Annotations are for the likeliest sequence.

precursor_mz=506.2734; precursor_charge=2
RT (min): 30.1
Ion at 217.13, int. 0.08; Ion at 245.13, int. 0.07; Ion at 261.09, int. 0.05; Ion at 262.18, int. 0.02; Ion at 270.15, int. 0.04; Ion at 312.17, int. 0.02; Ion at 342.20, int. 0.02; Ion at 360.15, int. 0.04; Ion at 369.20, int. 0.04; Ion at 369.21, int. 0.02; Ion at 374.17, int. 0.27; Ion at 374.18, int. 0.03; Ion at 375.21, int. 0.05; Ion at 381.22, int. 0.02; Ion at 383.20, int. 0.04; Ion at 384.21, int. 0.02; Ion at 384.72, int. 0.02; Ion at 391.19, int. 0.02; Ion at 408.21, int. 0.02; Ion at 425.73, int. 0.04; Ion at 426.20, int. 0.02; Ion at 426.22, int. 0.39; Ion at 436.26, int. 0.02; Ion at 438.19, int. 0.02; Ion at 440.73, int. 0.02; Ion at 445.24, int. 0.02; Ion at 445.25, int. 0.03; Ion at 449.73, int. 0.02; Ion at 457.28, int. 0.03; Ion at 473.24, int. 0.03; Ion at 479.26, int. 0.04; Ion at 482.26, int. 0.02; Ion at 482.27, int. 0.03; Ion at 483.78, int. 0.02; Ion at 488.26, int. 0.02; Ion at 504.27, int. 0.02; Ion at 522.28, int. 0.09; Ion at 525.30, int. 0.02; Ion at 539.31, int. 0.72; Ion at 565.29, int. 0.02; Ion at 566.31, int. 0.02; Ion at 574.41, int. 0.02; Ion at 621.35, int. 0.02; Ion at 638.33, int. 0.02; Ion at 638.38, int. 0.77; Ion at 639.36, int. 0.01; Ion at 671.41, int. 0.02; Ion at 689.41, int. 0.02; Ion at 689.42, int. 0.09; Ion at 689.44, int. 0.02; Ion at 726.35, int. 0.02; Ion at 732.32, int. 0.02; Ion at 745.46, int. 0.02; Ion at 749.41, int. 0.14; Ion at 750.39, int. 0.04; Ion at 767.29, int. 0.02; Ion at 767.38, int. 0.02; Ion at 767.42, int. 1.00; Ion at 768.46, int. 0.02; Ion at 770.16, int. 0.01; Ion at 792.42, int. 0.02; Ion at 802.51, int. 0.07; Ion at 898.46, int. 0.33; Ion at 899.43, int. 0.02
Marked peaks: 312.17 y2; 369.20 y3; 426.22 y4; 539.31 y5; 270.15 y5²⁺; 638.38 y6; 767.42 y7; 384.21 y7²⁺; 898.46 y8; 449.73 y8²⁺; 245.13 b2; 374.17 b3; 473.24 b4; 408.21 y4-H2O; 522.28 y5-NH3; 621.35 y6-NH3; 749.41 y7-H2O; 750.39 y7-NH3; 375.21 y7-H2O²⁺; 440.73 y8-H2O²⁺; 217.13 a2; 261.09 ME internal; 342.20 EVL internal
Best match: LMEVLGGHR, near certain, 99%
Mass error: -0.9 ppm
Share of listed intensity explained: 81%
Backbone bonds with an ion: 7 of 8
Protein match: Crotonobetainyl-CoA reductase (NEF87_001191, A0ABY6HN16)
Species: Candidatus Lokiarchaeum

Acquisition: Sampled organism(s): Candidatus Lokiarchaeum ossiferum. The sample: material: formaldehyde-crosslinked cell lysate; treatment: anti-Lokiactin antibody pull-down; extract: immunoprecipitation, on-bead digest. Protein cleavage by trypsin. Instrument | timsTOF HT.